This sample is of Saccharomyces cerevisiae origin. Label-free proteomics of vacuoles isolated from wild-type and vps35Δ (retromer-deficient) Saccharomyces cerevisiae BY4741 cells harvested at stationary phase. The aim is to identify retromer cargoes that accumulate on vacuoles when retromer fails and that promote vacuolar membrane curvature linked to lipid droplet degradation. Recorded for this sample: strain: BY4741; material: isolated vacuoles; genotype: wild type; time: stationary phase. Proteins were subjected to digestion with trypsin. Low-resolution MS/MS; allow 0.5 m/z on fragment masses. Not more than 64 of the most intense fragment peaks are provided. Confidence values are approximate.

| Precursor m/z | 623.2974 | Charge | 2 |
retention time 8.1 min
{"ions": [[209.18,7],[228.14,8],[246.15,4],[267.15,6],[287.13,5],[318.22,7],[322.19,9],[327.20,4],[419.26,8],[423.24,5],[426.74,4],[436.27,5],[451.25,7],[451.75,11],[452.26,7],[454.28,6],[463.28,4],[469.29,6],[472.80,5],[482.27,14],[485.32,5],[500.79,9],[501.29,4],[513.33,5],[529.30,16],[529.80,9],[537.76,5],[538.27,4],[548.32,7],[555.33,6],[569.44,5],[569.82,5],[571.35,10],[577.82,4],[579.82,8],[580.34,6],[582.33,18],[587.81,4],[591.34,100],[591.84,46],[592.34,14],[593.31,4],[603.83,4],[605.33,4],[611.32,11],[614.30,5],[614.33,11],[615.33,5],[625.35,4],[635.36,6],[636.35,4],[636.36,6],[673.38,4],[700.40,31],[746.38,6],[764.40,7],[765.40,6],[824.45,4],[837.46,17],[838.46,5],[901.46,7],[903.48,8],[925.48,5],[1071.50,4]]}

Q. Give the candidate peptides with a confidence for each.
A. STGVHEALEM(ox)R
Match confidence: 99%

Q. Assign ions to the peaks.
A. 228.14 (b3-H2O), 246.15 (b3), 318.22 (y5²⁺), 322.19 (y2), 327.20 (b4-H2O), 451.25 (y3), 482.27 (b5), 500.79 (y8²⁺), 529.30 (y9²⁺), 579.82 (y10²⁺), 611.32 (b6), 614.33 (parent-H2O²⁺), 635.36 (y5), 746.38 (y6-H2O), 764.40 (y6), 901.46 (y7), 1071.50 (b10)

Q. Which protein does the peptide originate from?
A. Enolase 1 (ENO1, P00924), residues 40 to 50 (shared; other genes: 1).

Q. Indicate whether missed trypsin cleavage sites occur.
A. There are none.

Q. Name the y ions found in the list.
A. y2, y3, y5, y6, y7, y8, y9 and y10.

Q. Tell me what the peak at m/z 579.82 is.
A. The signal at m/z 579.82 corresponds to y10²⁺, namely the last 10 residues (TGVHEALEMR), charge 2+.